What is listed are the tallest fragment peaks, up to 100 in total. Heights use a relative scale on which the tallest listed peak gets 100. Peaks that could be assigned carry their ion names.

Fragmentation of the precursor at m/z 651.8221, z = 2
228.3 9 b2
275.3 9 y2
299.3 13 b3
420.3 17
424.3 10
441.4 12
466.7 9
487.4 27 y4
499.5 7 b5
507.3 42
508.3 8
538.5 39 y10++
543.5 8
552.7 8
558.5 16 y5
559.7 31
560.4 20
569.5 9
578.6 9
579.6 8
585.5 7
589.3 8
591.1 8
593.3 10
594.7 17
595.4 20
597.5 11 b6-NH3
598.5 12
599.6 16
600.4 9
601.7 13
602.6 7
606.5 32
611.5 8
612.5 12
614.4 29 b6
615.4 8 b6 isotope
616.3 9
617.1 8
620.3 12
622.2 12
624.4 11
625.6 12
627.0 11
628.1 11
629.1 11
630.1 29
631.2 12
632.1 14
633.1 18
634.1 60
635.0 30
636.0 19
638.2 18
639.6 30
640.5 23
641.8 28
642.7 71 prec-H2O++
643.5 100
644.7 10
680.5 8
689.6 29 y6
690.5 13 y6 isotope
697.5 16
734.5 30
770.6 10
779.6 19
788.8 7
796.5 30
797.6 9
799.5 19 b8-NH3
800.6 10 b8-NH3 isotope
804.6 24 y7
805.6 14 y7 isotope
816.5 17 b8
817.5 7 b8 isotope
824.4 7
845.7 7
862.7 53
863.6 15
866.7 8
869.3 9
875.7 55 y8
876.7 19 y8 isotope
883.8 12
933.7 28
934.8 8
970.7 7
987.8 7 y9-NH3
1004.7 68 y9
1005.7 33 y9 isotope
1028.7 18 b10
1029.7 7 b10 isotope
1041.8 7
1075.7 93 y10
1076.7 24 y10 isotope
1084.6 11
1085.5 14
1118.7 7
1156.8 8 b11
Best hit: NLAEADMAPDKK
How sure: near certain, 99%
Modifications: none
Precursor error: +0.8 ppm

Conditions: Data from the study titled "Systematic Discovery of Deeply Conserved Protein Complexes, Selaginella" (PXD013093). Taxonomy: Selaginella moellendorffii. Recorded for this sample: run type: fraction series; material: green tissue; extract: native protein extract, size exclusion chromatography; fraction: SEC fraction 04. Protease for the digest: trypsin. Instrument | Orbitrap Fusion Lumos. The fragment scans are low resolution (about ±0.5 m/z).